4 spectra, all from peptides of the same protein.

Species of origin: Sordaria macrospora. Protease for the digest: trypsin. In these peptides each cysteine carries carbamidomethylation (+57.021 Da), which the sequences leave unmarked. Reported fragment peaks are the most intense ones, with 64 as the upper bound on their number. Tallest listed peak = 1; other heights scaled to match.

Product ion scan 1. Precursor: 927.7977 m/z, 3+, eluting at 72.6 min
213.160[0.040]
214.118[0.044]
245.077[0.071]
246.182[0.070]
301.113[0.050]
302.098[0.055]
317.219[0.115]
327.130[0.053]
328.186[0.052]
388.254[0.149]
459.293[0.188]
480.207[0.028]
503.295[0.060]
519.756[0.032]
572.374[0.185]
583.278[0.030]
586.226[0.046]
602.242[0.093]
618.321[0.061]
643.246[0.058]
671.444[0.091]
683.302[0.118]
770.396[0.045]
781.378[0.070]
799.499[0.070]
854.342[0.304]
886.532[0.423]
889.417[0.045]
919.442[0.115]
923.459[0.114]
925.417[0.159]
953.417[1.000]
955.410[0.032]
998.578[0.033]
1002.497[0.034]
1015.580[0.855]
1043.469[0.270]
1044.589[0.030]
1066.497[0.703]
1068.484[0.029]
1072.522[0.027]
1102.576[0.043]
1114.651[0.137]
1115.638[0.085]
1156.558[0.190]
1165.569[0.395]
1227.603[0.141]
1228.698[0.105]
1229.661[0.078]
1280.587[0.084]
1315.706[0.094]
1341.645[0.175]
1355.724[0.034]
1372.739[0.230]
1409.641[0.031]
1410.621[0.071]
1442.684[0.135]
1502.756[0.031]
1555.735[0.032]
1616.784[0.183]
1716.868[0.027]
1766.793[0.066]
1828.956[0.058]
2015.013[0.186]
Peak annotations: 953.417 [b9], 1015.580 [y10], 1066.497 [b10], 886.532 [y9], 1165.569 [b11], 854.342 [b8], 1372.739 [y14], 459.293 [y5], 572.374 [y6], 1616.784 [y16], 1341.645 [y26^2], 925.417 [a9], 388.254 [y4], 1114.651 [y11], 317.219 [y3], 1228.698 [y12], 1315.706 [y13], 671.444 [y7], 1280.587 [b12], 245.077 [internal DE], 246.182 [y2], 799.499 [y8], 1766.793 [b17], 1828.956 [y18], 643.246 [b6], 302.098 [internal DEG], 328.186 [internal LVD], 586.226 [b5], 889.417 [b9-64], 214.118 [internal NV], 213.160 [internal VL], 1002.497 [b10-64], 1355.724 [y14-17], 1409.641 [b13], 583.278 [b11^2]
Best match: VDHSM[Oxidation]GPNVLVDEGSNVESQVLAAAVK
Match confidence: very strong, 99%
Alternative assignments: -

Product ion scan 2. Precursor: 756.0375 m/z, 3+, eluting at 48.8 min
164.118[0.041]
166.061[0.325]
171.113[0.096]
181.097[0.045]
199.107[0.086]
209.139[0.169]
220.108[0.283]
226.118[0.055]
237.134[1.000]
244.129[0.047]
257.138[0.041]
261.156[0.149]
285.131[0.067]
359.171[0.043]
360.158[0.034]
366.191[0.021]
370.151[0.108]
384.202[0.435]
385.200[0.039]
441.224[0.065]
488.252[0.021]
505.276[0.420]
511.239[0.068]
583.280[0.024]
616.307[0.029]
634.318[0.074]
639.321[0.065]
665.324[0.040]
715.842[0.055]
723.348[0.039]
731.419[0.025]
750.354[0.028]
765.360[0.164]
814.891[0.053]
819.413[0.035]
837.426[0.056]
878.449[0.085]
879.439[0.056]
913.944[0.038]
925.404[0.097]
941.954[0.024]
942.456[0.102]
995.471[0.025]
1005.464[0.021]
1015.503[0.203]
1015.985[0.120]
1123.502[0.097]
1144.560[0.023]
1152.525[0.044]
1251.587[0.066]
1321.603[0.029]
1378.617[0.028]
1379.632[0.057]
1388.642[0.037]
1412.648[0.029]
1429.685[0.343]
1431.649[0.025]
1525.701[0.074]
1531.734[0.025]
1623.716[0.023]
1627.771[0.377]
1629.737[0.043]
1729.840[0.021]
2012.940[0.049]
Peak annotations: 237.134 [b2], 384.202 [b3], 505.276 [y4], 1627.771 [y14], 1429.685 [y12], 1015.503 [y8], 209.139 [a2], 765.360 [y6], 261.156 [y2], 171.113 [internal PT-28], 199.107 [internal PT], 878.449 [y7], 634.318 [y5], 1251.587 [b12], 441.224 [b4], 639.321 [b6], 837.426 [b8], 2012.940 [y18-17], 244.129 [y2-17], 181.097 [internal PT-18], 359.171 [internal PFN], 665.324 [internal PSTEHL], 1388.642 [b13], 819.413 [b8-18], 1412.648 [y12-17], 616.307 [y5-18], 750.354 [p-17^3], 941.954 [y17^2], 366.191 [b3-18], 488.252 [y4-17]
Best match: VHFGPTPTPSTEHLMEPFNK
Match confidence: very strong, 99%
Alternative assignments: -

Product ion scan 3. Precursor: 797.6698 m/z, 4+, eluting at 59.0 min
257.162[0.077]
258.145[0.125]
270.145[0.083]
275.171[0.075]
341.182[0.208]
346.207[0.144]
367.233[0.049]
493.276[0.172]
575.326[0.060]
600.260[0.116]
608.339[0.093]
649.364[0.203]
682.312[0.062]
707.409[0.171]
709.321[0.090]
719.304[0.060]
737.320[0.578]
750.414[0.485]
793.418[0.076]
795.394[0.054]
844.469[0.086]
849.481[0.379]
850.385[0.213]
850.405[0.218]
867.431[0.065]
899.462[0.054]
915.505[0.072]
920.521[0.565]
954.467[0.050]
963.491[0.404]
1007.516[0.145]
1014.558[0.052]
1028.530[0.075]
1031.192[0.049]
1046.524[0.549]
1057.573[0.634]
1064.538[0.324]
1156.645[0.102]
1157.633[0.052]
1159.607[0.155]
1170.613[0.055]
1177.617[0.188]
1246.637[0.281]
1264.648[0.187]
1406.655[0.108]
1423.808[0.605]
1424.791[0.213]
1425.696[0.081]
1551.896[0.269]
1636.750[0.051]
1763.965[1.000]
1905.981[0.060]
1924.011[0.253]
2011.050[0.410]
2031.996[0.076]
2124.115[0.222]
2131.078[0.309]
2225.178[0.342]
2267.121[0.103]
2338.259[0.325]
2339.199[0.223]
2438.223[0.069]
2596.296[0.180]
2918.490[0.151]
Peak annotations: 1763.965 [y17], 1057.573 [y10], 1423.808 [y14], 737.320 [b7], 920.521 [y9], 1046.524 [b10-18], 750.414 [y7], 2011.050 [y19], 963.491 [b9], 849.481 [y8], 2225.178 [y21], 2338.259 [y22], 1064.538 [b10], 2131.078 [b20], 1246.637 [b12-18], 1551.896 [y15], 1924.011 [y18], 2339.199 [b22], 2124.115 [y20], 850.405 [b8], 341.182 [internal PDK], 649.364 [y6], 1177.617 [b11], 1264.648 [b12], 2596.296 [b25], 493.276 [y4], 1159.607 [b11-18], 2918.490 [y27], 1007.516 [b19-18^2], 346.207 [y3], 258.145 [y2-17], 600.260 [b6], 1406.655 [b13-18], 1156.645 [y11], 608.339 [internal PDKPGI], 709.321 [a7], 270.145 [b3], 257.162 [y2-18], 793.418 [p-17^4], 2031.996 [b19], 275.171 [y2], 2438.223 [b23], 719.304 [b7-18], 1905.981 [y18-18], 575.326 [y5-17], 1636.750 [b15], 367.233 [internal PGIV]
Best match: PATTNDHILTLSCPDKPGIVHAVTGVFAQK
Match confidence: very strong, 99%
Alternative assignments: -

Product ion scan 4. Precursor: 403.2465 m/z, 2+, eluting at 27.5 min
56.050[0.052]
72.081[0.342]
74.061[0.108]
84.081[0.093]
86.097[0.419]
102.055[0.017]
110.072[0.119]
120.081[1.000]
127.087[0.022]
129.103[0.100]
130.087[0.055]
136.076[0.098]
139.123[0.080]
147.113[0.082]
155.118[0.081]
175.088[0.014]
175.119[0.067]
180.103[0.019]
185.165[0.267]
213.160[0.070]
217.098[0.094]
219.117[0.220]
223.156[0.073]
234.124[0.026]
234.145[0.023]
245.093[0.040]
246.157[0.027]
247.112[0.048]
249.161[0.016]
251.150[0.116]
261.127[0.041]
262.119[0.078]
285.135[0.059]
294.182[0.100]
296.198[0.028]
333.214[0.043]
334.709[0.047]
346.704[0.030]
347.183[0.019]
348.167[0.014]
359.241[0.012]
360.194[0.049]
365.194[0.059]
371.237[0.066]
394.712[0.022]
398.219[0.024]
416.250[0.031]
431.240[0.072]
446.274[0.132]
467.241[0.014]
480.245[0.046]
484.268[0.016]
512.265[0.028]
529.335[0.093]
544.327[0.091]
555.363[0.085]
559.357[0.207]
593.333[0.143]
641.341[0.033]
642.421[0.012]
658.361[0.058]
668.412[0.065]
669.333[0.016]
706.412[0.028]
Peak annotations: 86.097 [immonium L/I], 72.081 [immonium V], 185.165 [a2], 593.333 [y5], 129.103 [y1-18], 529.335 [y5-64], 84.081 [immonium K-17], 147.113 [y1], 213.160 [b2], 130.087 [y1-17], 360.194 [internal IM[Oxidation]V], 480.245 [y4], 333.214 [y3], 416.250 [y4-64], 706.412 [y6], 234.145 [y2], 642.421 [y6-64]
Best match: VLIM[Oxidation]VSK
Match confidence: very strong, 99%
Alternative assignments: -

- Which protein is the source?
  ACT domain-containing protein (SMACR_08524, A0A8S8ZFD9).

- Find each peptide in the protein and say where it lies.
  PATTNDHILTLSCPDKPGIVHAVTGVFAQK (2-31), VHFGPTPTPSTEHLMEPFNK (53-72), VLIMVSK (92-98), VDHSMGPNVLVDEGSNVESQVLAAAVK (242-268).

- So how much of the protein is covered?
  29% coverage, from 84 of 286 residues.